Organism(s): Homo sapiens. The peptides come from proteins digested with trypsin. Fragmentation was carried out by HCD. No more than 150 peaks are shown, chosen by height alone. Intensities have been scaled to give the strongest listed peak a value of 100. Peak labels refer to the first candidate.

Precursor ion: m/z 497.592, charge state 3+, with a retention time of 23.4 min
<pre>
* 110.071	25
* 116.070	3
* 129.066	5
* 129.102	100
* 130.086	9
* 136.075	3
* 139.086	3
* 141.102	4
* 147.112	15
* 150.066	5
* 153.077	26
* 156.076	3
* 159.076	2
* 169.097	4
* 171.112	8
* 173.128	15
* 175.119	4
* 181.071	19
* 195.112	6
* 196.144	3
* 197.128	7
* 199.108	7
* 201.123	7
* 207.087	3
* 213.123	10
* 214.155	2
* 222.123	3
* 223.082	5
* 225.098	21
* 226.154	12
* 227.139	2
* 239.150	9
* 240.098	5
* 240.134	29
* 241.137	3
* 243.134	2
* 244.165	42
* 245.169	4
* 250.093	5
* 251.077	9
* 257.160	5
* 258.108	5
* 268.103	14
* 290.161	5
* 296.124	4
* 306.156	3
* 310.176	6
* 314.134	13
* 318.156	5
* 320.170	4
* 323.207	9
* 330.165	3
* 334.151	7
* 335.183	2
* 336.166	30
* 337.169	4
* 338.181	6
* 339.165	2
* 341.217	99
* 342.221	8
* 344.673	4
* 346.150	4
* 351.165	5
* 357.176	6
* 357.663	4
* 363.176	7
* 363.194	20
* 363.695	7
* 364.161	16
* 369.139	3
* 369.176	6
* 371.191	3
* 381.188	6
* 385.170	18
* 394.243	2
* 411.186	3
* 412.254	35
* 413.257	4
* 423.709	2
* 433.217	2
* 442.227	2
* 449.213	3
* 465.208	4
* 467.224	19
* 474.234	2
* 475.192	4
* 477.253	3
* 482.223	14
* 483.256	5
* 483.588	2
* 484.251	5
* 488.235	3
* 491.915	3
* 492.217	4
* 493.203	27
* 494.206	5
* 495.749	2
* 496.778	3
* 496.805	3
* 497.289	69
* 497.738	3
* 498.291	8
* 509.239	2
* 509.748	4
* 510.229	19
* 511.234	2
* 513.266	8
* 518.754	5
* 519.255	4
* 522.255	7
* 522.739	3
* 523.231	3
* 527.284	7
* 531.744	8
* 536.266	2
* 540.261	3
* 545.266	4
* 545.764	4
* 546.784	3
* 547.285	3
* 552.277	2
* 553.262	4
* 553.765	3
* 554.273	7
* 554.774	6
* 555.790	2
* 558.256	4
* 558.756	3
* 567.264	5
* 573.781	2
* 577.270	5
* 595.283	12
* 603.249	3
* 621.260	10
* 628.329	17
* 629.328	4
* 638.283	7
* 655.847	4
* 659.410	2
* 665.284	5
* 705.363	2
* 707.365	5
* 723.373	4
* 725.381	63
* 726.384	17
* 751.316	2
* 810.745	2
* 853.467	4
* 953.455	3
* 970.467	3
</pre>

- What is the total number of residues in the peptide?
  Length: 13 residues.

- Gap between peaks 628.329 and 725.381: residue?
  The interval measures 97.052 and matches proline (P), residue mass 97.053.

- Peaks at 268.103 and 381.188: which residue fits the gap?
  For a gap of 113.085, the match is leucine or isoleucine (L/I), with residue mass 113.084.

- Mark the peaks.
  immonium H at 110.071; y1-H2O at 129.102; y1-NH3 at 130.086; internal-AP-CO at 141.102; y1 at 147.112; a1 at 153.077; internal-AP at 169.097; y3(2+) at 171.112; internal-SL-CO at 173.128; b1 at 181.071; internal-PP at 195.112; internal-PT at 199.108; internal-SL at 201.123; y2-H2O at 226.154; y2-NH3 at 227.139; internal-EQ-H2O at 240.098; internal-LE at 243.134; y2 at 244.165; y2 M+1 at 245.169; b2-H2O at 250.093; internal-QK at 257.160; internal-EQ at 258.108; b2 at 268.103; internal-PTD-H2O at 296.124; y6-NH3(2+) at 306.156; internal-PTD at 314.134; y3-H2O at 323.207; internal-SLE at 330.165; y3 at 341.217; y3 M+1 at 342.221; b3-H2O at 363.176; y7(2+) at 363.194; y7(2+) M+1 at 363.695; internal-LEQ at 371.191; b3 at 381.188; internal-PTDA at 385.170; y4-H2O at 394.243; y4 at 412.254; y4 M+1 at 413.257; b7-NH3(2+) at 423.709; internal-KPTD at 442.227; b8-NH3(2+) at 474.234; internal-PTDAP at 482.223; internal-EQKP at 483.256; precursor-NH3(3+) at 491.915; b4-H2O at 492.217; b4 at 510.229; b4 M+1 at 511.234; y5 at 527.284; b9-NH3(2+) at 531.744; b9(2+) at 540.261; y10-H2O(2+) at 546.784; y10-H2O(2+) M+1 at 547.285; y10(2+) at 555.790; b10-NH3(2+) at 567.264; b5-NH3 at 621.260; y6 at 628.329; y6 M+1 at 629.328; b5 at 638.283; y12(2+) at 655.847; y7-H2O at 707.365; y7 at 725.381; y7 M+1 at 726.384

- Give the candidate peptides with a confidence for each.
  [Carbamyl]-HSLEQKPTDAPPK
Certainty: 99%